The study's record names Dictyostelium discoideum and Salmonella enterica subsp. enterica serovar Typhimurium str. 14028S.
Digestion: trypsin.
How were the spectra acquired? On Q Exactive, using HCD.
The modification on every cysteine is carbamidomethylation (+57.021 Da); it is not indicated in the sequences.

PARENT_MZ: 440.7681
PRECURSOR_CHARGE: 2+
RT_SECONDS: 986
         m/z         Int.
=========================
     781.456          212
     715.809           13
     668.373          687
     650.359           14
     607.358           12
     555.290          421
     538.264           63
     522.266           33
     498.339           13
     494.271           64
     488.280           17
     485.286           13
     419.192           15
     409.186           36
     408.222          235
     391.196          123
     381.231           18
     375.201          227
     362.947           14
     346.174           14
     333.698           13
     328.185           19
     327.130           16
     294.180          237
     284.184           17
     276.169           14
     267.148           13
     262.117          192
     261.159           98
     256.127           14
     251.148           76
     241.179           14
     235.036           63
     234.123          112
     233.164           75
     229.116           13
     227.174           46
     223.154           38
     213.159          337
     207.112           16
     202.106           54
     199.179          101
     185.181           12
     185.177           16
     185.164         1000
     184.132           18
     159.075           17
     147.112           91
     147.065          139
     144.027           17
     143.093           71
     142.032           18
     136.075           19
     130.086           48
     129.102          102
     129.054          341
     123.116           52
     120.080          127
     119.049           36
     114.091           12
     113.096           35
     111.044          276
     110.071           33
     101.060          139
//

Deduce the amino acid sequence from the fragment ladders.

The precursor is at m/z 440.7681, its charge is 2+, and its neutral mass is 879.522 Da.

The y series is read from the C-terminus and starts from water plus a proton (19.018):
y1 147.112: +128.094 = K
y2 294.180: +147.068 = F
y3 408.222: +114.042 = N
y4 555.290: +147.068 = F
y5 668.373: +113.083 = L/I
y6 781.456: +113.083 = L/I
From the end of the y ladder to the whole peptide (MH+): 99.07 = V

Match = VLIFNFK, mass (calc.) = 879.522 Da. These steps cannot tell L from I.

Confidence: 99%
Marked peaks:
185.164,a2
668.373,y5
555.290,y4
213.159,b2
294.180,y2
408.222,y3
375.201,internal-IFN
781.456,y6
262.117,internal-FN
120.080,immonium F
391.196,y3-NH3
234.123,internal-FN-CO
129.102,y1-H2O
199.179,internal-LI-CO
261.159,internal-IF
147.112,y1
233.164,internal-IF-CO
538.264,y4-NH3
130.086,y1-NH3
227.174,internal-LI
409.186,internal-FNF
522.266,internal-IFNF
276.169,y2-H2O